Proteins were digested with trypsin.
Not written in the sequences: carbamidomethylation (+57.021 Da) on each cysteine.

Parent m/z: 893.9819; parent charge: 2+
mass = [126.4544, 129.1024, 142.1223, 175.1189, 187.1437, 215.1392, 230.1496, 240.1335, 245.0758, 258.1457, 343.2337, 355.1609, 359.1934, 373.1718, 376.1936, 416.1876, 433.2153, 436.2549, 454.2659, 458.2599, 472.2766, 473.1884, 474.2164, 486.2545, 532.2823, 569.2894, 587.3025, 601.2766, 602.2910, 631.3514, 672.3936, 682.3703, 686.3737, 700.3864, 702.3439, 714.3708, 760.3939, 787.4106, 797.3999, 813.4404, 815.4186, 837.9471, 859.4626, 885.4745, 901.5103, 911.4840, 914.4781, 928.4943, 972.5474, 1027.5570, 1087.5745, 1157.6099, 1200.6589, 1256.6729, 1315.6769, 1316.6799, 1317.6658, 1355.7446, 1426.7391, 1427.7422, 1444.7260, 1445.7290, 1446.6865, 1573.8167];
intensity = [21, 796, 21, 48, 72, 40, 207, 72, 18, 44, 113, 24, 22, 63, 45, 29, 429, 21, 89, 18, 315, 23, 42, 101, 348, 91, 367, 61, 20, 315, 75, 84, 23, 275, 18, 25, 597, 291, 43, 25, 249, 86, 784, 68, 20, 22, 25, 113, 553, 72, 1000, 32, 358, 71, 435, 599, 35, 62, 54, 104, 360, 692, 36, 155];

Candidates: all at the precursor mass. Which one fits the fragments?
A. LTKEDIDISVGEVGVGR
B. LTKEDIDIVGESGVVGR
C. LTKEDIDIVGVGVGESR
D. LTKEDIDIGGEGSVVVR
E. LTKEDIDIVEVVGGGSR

Option: E; peptide: LTKEDIDIVEVVGGGSR.

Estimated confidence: firm, 99%
Peak assignments:
175.1189	y1
187.1437	a2
215.1392	b2
230.1496	int TK
240.1335	int KE-H2O
245.0758	int ED
258.1457	int KE
343.2337	b3
355.1609	int KED-H2O
359.1934	int TKE
373.1718	int KED
376.1936	y4
416.1876	y5-NH3
433.2153	y5
454.2659	b4-H2O
472.2766	b4
473.1884	int EDID
474.2164	int TKED
486.2545	int KEDI
532.2823	y6
569.2894	b5-H2O
587.3025	b5
631.3514	y7
672.3936	a6
682.3703	b6-H2O
700.3864	b6
760.3939	y8
797.3999	b7-H2O
815.4186	b7
859.4626	y9
885.4745	prec-NH3++
928.4943	b8
972.5474	y10
1027.5570	b9
1087.5745	y11
1200.6589	y12
1315.6769	y13
1316.6799	y13 isotope
1444.7260	y14